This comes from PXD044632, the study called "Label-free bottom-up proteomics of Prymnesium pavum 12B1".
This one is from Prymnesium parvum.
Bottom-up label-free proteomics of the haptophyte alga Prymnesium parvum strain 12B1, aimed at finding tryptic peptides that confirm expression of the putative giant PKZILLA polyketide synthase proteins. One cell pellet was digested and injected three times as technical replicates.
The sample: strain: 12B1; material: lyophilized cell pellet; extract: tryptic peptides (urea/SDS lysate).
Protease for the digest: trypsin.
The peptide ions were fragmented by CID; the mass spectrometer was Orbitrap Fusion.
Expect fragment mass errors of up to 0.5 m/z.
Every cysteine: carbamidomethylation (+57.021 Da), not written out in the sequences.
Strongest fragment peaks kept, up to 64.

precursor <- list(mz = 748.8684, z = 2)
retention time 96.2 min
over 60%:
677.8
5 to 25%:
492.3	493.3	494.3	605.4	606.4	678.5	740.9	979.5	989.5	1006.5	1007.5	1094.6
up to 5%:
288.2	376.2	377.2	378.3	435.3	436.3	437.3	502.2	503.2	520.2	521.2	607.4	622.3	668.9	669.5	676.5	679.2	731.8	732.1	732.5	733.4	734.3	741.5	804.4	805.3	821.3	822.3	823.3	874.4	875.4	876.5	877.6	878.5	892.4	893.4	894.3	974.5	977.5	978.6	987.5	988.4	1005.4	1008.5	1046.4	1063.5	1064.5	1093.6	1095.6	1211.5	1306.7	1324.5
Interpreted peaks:
492.3  y4
605.4  y5
435.3  y3
676.5  y6
876.5  y8
288.2  y2
1005.4  b10
732.5  b7-H2O
Proposed peptide: GSPYDTEAAIGFLR, highly likely, 90%
Formula: C67H101N17O22 | Theoretical neutral mass: 1495.7307 Da | Error: -5.6 ppm | Share of listed intensity explained: 13% | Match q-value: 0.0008 | Source protein: Chlorophyll a-b binding protein, chloroplastic (AB1Y20_000216, A0AB34K7V6) | Neutral mass: 1495.722 Da | Order taken from the database: G1-T6, E7-A8, L13-R14